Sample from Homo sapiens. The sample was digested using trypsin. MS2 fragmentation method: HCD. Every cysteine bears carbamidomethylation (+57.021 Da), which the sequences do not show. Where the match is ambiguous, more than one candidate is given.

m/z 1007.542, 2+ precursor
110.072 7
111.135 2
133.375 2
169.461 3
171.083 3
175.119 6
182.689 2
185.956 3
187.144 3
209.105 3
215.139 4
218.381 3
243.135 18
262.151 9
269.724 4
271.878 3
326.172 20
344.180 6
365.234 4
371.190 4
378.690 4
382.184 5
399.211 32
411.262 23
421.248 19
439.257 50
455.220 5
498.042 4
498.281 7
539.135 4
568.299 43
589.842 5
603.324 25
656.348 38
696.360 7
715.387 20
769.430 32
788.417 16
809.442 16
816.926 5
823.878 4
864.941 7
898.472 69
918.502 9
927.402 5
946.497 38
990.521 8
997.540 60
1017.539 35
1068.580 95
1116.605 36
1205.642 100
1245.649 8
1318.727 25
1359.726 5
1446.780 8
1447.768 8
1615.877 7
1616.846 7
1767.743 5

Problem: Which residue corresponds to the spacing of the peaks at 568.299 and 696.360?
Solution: The gap amounts to 128.061; the matching residue is glutamine (Q) at residue mass 128.059.

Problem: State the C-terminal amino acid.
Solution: Arginine (R).

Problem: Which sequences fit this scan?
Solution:
1) [Gln->pyro-Glu]-QLTLEQLHAVEISAVHSR (firm)

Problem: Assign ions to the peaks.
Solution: y1 175.12; y2 262.15; y3 399.21; y4 498.28; y6 656.35; y7 769.43; y8 898.47; y9 997.54; y10 1068.58; y11 1205.64; y11++ 603.32; y12 1318.73; y13 1446.78; y14++ 788.42; b3 326.17; b4 439.26; b5 568.30; b6 696.36; b7 809.44; b8 946.50; b9 1017.54; b10 1116.61; b11 1245.65; b15 1615.88; y3-NH3 382.18; y13-NH3++ 715.39; b4-H2O 421.25; a4 411.26; a8 918.50; internal LT-CO 187.14; internal HA 209.11; internal LT 215.14; internal LE 243.14; internal TLE 344.18; internal LEQ 371.19; Imm-H 110.07